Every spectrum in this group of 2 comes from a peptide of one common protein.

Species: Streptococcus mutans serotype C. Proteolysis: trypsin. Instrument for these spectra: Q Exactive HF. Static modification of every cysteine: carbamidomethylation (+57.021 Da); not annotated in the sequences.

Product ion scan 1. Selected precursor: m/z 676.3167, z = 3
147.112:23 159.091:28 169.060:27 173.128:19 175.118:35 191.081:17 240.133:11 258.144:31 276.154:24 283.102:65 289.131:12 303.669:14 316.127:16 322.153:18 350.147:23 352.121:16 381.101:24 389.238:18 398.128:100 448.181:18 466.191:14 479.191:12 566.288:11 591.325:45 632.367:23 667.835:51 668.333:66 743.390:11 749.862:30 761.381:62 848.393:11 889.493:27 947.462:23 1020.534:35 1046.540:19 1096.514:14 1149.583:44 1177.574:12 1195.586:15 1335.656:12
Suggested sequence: EGNDLYWEMKESGVIEK
Chance of being right: 99%
Other contenders: none
Annotation:
y1: 147.112
Imm-W: 159.091
b2-H2O: 169.060
y2-H2O: 258.144
y2: 276.154
b3-H2O: 283.102
int. WE: 316.127
int. YW-CO: 322.153
int. YW: 350.147
y3: 389.238
b4-H2O: 398.128
int. YWE: 479.191
y10-H2O^2+: 566.288
y11^2+: 668.333
y7-H2O: 743.390
y12^2+: 749.862
y8: 889.493
y9: 1020.534
y10: 1149.583
y11: 1335.656

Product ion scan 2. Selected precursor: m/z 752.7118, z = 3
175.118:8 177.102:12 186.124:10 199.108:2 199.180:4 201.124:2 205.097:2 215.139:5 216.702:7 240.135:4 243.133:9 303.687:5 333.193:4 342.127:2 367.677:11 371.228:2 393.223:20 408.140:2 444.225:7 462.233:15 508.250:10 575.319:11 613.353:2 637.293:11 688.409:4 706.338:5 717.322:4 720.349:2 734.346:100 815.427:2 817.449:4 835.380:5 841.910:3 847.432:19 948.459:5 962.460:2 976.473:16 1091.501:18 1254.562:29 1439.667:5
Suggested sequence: GFKEILEGKYDELPEDAFR
Chance of being right: 99%
Other contenders: none
Annotation:
y1: 175.118
a2: 177.102
int. GK: 186.124
b2: 205.097
int. EI-CO: 215.139
int. EI: 243.133
b3: 333.193
int. PED: 342.127
y6^2+: 367.677
int. KEI: 371.228
y3: 393.223
int. YDE: 408.140
b4-H2O: 444.225
b4: 462.233
y4: 508.250
b5: 575.319
y5: 637.293
b6: 688.409
y6-NH3: 717.322
y12^2+: 720.349
y6: 734.346
b7: 817.449
y7: 847.432
y16^2+: 962.460
y8: 976.473
y9: 1091.501
y10: 1254.562
y12: 1439.667

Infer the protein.
ATP synthase subunit beta (atpD, P95789).

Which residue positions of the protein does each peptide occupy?
EGNDLYWEMKESGVIEK (191-207), GFKEILEGKYDELPEDAFR (433-451).

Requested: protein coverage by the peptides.
36/468 residues (8%).